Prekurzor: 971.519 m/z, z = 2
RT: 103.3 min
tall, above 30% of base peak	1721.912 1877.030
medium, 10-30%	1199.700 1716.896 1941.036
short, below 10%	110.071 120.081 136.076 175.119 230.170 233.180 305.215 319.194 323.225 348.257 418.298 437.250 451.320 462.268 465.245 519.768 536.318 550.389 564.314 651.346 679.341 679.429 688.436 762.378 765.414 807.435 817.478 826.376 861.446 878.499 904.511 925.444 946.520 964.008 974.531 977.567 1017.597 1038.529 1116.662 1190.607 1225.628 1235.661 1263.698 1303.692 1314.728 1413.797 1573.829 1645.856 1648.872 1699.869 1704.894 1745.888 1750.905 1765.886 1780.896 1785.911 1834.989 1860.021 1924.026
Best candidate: (+304.21)-C(+57.02)VDM(+15.99)VISELISTVR
Probability: 90%
Not ruled out: none close
Molecular formula: C76[13C]7H145N19[15N]2O27S2
Calculated mass: 1941.0236 Da
Share of listed intensity explained: 22%
Protein's organism: Rattus norvegicus
Observed mass: 1941.023 Da
Residues the ladder does not order: S11-V13
Annotation: 1199.700 (y11-CH4SO), 679.341 (b3), 1314.728 (y12-CH4SO), 175.119 (y1), 465.245 (b1), 1413.797 (y13-CH4SO), 904.511 (y8), 688.436 (y6), 1017.597 (y9), 305.215 (tag ion), 1116.662 (y10), 651.346 (a3), 861.446 (b5-CH4SO), 974.531 (b6-CH4SO), 925.444 (b5), 826.376 (b4), 762.378 (b4-CH4SO), 564.314 (b2), 1263.698 (y11), 536.318 (a2), 462.268 (y4), 1190.607 (b8-CH4SO), 817.478 (y7), 1038.529 (b6), 1303.692 (b9-CH4SO), 437.250 (a1)

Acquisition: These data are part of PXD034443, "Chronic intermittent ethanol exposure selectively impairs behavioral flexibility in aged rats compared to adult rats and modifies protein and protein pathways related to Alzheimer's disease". Organism(s): Rattus norvegicus. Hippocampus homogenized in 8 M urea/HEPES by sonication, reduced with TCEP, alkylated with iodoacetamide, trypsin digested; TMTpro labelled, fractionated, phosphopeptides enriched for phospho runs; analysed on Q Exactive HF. Recorded for this sample: material: hippocampus; time: young adult (8 weeks old at start); tmt mix: ethanol gavage and water gavage rats; fraction: 10. Cleavage enzyme: trypsin. Data were collected on Q Exactive HF.